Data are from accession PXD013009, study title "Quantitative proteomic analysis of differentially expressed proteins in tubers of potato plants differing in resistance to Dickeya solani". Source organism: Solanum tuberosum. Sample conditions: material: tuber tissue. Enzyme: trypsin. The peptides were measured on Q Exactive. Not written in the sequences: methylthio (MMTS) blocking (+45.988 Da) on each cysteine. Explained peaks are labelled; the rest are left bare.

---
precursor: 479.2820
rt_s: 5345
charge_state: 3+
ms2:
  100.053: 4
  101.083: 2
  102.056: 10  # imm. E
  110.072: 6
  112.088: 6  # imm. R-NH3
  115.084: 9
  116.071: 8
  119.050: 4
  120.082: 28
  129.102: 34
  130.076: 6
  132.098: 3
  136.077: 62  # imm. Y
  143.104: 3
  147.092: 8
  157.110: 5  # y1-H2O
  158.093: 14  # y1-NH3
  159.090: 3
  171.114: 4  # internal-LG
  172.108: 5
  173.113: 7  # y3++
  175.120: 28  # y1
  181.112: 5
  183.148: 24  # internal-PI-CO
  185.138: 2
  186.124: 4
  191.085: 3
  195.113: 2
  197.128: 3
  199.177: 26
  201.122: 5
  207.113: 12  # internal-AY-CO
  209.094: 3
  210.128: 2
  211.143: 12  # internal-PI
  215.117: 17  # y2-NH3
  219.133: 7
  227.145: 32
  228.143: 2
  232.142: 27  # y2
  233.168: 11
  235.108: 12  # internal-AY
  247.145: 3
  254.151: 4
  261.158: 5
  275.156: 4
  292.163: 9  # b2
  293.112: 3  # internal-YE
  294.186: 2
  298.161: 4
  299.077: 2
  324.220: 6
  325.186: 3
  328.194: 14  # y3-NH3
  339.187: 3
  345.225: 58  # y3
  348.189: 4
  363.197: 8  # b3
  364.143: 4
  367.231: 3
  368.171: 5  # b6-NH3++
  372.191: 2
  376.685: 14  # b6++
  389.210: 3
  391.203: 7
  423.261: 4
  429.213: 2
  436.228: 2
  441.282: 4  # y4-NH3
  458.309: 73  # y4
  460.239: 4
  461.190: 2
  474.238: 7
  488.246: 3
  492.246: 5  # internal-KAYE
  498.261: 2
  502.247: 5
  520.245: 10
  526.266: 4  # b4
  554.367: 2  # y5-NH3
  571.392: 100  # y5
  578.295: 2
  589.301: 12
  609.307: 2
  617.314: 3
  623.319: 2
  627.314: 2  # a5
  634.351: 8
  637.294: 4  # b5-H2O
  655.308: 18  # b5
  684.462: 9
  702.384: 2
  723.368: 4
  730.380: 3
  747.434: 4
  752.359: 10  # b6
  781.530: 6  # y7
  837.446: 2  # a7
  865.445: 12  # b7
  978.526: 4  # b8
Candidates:
1) YKAYEPILLLGR	almost certain
Modifications: none; Chemical formula: C69H110N16O17; Calculated monoisotopic mass: 1434.8235 Da; Intensity explained: 61%; Backbone bonds with an ion: 10 of 11; From protein: 40S ribosomal protein S16 (KY290_021087, A0ABQ7V0K9); Protein positions: 50-61; Protein's organism: Solanum tuberosum; Observed mass: 1434.824 Da; Stretches of unproven order: Y1-K2